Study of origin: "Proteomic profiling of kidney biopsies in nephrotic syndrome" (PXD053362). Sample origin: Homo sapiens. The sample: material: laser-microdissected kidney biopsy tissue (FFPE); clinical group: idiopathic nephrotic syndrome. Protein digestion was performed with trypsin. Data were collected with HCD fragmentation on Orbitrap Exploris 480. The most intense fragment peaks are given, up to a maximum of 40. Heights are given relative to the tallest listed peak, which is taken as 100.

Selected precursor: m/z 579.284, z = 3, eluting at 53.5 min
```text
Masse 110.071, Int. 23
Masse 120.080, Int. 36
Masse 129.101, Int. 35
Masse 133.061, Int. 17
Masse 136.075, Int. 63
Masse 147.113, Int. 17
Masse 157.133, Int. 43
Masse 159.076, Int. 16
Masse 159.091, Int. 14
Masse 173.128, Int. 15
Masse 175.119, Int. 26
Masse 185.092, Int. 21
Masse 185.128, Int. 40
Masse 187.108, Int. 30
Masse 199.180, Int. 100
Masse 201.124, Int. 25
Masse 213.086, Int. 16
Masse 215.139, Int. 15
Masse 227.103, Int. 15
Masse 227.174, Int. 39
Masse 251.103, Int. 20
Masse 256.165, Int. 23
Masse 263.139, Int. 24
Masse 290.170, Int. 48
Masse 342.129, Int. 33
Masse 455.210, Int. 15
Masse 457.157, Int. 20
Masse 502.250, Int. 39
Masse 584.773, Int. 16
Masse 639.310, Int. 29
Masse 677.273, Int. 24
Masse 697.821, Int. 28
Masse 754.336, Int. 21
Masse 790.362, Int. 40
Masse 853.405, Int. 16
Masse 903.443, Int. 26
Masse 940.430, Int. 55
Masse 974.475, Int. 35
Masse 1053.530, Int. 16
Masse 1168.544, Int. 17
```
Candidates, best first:
* LLDPEDISVDHPDE(me)K (good)
Mods: methylation on E14; Molecular formula: C75H118N18O29; Calculated monoisotopic mass: 1734.8312 Da; Share of listed intensity explained: 60%; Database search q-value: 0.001; Protein: Spectrin beta chain, non-erythrocytic 1 (SPTBN1, Q01082); Neutral mass: 1734.830 Da; Residues whose order the peaks leave open: P4-E5, P12-D13
Peak labels:
* 110.071 = Imm-H
* 129.101 = y1-H2O
* 147.113 = y1
* 173.128 = IS-CO internal
* 185.092 = DP-CO internal
* 187.108 = SV internal
* 199.180 = a2
* 201.124 = IS internal
* 213.086 = DP internal
* 227.103 = PE internal
* 227.174 = b2
* 290.170 = y2
* 342.129 = DPE internal
* 455.210 = LDPE internal
* 457.157 = DPED internal
* 502.250 = y4
* 584.773 = y10++
* 639.310 = y5
* 697.821 = y12++
* 754.336 = y6
* 853.405 = y7
* 940.430 = y8
* 1053.530 = y9
* 1168.544 = y10